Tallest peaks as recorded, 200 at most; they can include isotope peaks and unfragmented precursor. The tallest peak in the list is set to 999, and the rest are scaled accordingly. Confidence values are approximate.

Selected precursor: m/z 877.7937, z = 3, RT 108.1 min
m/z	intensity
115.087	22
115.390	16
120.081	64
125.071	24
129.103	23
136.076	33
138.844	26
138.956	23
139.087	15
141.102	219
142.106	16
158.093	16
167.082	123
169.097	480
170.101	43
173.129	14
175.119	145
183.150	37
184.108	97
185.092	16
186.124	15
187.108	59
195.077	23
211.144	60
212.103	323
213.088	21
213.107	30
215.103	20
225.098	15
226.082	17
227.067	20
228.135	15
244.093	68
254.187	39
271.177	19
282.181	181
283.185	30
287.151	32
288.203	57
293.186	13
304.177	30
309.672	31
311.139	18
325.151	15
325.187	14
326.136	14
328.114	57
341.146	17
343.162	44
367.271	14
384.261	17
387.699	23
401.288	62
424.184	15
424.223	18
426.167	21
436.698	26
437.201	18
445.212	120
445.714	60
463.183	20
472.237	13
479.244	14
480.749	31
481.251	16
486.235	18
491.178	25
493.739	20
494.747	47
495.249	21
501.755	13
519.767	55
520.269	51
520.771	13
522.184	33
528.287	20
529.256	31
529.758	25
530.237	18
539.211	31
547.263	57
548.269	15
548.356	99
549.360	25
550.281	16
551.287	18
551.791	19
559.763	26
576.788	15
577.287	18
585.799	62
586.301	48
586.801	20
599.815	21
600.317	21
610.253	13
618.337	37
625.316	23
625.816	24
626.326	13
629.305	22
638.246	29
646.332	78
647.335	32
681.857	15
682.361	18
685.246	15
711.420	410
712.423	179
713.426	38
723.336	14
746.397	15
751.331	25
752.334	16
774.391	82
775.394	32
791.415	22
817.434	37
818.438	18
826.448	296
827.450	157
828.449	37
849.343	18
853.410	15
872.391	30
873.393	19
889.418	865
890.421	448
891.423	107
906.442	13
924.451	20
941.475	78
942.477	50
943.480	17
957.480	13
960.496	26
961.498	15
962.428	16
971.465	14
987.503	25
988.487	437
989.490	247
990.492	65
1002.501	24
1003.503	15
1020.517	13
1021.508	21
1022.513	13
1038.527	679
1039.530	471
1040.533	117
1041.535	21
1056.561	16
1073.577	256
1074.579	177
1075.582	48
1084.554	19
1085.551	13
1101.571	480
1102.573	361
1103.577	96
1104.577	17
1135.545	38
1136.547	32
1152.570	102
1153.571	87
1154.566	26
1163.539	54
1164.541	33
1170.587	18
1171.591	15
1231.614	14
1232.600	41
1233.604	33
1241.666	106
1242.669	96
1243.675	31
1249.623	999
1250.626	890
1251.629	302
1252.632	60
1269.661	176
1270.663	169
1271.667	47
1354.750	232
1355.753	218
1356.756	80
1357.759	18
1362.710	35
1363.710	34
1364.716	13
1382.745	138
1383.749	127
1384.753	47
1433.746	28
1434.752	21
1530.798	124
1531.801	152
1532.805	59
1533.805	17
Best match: FRENVQDVLPALPNPDDYFLLR [confident, 99%]
Molecular formula: C121H183N31O35
Calculated monoisotopic mass: 2630.3493 Da
Backbone bonds with an ion: 19 of 21
From protein: SEC14-like 3 (S. cerevisiae) (Sec14l3, Q5SQ27)
Location: 19-40
Species: Mus musculus
Observed mass: 2630.359 Da
Marked peaks:
imm. F	120.08
imm. Y	136.08
int(PA-CO)	141.10
int(PA-CO) iso1	142.11
y1-NH3	158.09
int(PA)	169.10
int(PA) iso1	170.10
y1	175.12
int(LP-CO)	183.15
int(PN-CO)	184.11
int(PD-CO)	185.09
int(DV-CO)	187.11
int(LP)	211.14
int(PN)	212.10
int(PD)	213.09
int(PN) iso1	213.11
int(DV)	215.10
int(EN-H2O)	226.08
int(VQ)	228.14
int(EN)	244.09
y2-NH3	271.18
int(LPA)	282.18
int(LPA) iso1	283.19
b2-NH3	287.15
y2	288.20
b2	304.18
int(YF)	311.14
int(ENV-H2O)	325.15
int(LPN)	325.19
int(PDD)	328.11
int(ENV)	343.16
y3-NH3	384.26
b6 2+	387.70
y3	401.29
int(PNPD)	424.18
int(YFL)	424.22
int(DYF)	426.17
b7-NH3 2+	436.70
b7-NH3 2+ iso1	437.20
b7 2+	445.21
b7 2+ iso1	445.71
b8-NH3 2+	486.24
int(PDDY)	491.18
b8 2+	494.75
b8 2+ iso1	495.25
y8 2+	519.77
y8 2+ iso1	520.27
y8 2+ iso2	520.77
b4-H2O	529.26
b4-NH3	530.24
int(PNPDD)	539.21
b4	547.26
b4 iso1	548.27
y4	548.36
y4 iso1	549.36
b9 2+	551.29
b9 2+ iso1	551.79
y9 2+	576.79
y9 2+ iso1	577.29
b10 2+	599.82
b10 2+ iso1	600.32
a5	618.34
y10 2+	625.32
y10 2+ iso1	625.82
b5-NH3	629.31
int(PDDYF)	638.25
b5	646.33
b5 iso1	647.34
y11 2+	681.86
y11 2+ iso1	682.36
y5	711.42
y5 iso1	712.42
y5 iso2	713.43
a6	746.40
int(PDDYFL)	751.33
int(PDDYFL) iso1	752.33
b6	774.39
b6 iso1	775.39
y6	826.45
y6 iso1	827.45
y6 iso2	828.45
b7-NH3	872.39
b7-NH3 iso1	873.39
b7	889.42
b7 iso1	890.42
b7 iso2	891.42
y7-NH3	924.45
y7	941.48
y7 iso1	942.48
y7 iso2	943.48
a8	960.50
a8 iso1	961.50
b8-NH3	971.47
b8	988.49
b8 iso1	989.49
b8 iso2	990.49
y8-H2O	1020.52
y8-NH3	1021.51
y8-NH3 iso1	1022.51
y8	1038.53
y8 iso1	1039.53
y8 iso2	1040.53
y8 iso3	1041.54
a9	1073.58
a9 iso1	1074.58
a9 iso2	1075.58
b9-NH3	1084.55
b9-NH3 iso1	1085.55
b9	1101.57
b9 iso1	1102.57
b9 iso2	1103.58
b9 iso3	1104.58
y9-NH3	1135.55
y9-NH3 iso1	1136.55
y9	1152.57
y9 iso1	1153.57
y9 iso2	1154.57
y10-H2O	1231.61
y10-NH3	1232.60
y10-NH3 iso1	1233.60
a11	1241.67
a11 iso1	1242.67
a11 iso2	1243.68
y10	1249.62
y10 iso1	1250.63
y10 iso2	1251.63
y10 iso3	1252.63
b11	1269.66
b11 iso1	1270.66
b11 iso2	1271.67
a12	1354.75
a12 iso1	1355.75
a12 iso2	1356.76
a12 iso3	1357.76
y11	1362.71
y11 iso1	1363.71
y11 iso2	1364.72
b12	1382.75
b12 iso1	1383.75
b12 iso2	1384.75
y12	1433.75
y12 iso1	1434.75
y13	1530.80
y13 iso1	1531.80
y13 iso2	1532.81
y13 iso3	1533.81

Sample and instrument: Species: Mus musculus. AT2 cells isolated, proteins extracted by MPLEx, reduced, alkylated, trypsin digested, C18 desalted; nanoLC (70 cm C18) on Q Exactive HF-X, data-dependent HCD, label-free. Digested with trypsin. The fragments were produced by HCD.